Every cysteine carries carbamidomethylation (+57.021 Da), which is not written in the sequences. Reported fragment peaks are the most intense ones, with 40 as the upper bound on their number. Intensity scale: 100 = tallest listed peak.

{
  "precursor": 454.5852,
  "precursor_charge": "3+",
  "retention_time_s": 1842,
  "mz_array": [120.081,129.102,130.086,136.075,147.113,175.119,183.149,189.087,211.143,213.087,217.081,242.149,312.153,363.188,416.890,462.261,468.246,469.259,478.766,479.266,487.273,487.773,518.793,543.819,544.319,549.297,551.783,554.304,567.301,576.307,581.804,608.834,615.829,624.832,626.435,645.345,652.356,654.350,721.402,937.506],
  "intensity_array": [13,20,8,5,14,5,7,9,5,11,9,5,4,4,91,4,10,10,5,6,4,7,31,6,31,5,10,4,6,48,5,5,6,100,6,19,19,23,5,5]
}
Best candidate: LPDVGYRVVTDK (0.99)
Formula: C61H100N16O19; Calculated mass: 1360.7351 Da; Intensity explained: 66%
Assigned peaks: 147.113 is y1+ +K, 363.188 is y3+ +TD, 937.506 is y8+, 469.259 is y8++, 518.793 is y9++ +V, 576.307 is y10++ +D, 624.832 is y11++ +P, 416.890 is y11+++, 211.143 is b2+ +LP, 129.102 is y1-H2O+, 130.086 is y1-NH3+, 567.301 is y10-H2O++, 615.829 is y11-H2O++, 183.149 is a2+, 189.087 is TD-CO internal, 213.087 is PD internal, 217.081 is TD internal, 312.153 is PDV internal, 136.075 is imm. Y

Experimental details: Experimental condition: run type: standard. Fragment ions were generated by HCD. These are synthetic peptides, not a digest.